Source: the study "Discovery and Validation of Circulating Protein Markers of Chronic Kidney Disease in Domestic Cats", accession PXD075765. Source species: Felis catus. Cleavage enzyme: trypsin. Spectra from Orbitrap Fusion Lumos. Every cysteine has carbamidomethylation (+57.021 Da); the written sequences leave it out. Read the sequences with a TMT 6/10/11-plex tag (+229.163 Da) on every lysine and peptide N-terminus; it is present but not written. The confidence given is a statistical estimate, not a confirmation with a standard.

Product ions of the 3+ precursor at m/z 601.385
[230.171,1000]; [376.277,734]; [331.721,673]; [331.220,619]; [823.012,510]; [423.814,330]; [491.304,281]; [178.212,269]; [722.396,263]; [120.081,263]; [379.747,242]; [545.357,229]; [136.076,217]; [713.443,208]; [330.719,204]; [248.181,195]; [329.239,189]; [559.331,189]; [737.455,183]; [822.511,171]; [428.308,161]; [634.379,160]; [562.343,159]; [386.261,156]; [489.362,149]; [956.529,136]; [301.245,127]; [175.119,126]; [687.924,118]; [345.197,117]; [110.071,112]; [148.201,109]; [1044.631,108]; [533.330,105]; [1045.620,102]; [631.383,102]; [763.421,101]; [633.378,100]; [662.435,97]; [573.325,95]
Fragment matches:
whole tag 230.171
y1 376.277
y3^2 423.814
y5^2 545.357
b5 713.443
b1 329.239
y9^2 737.455
b2 428.308
b7 956.529
a1 301.245
y8^2 687.924
y7^2 631.383
Top hit: VVLGDQDLKK
Chance of being right: 98%
Matched intensity: 37%
Bond coverage: 6 of 9
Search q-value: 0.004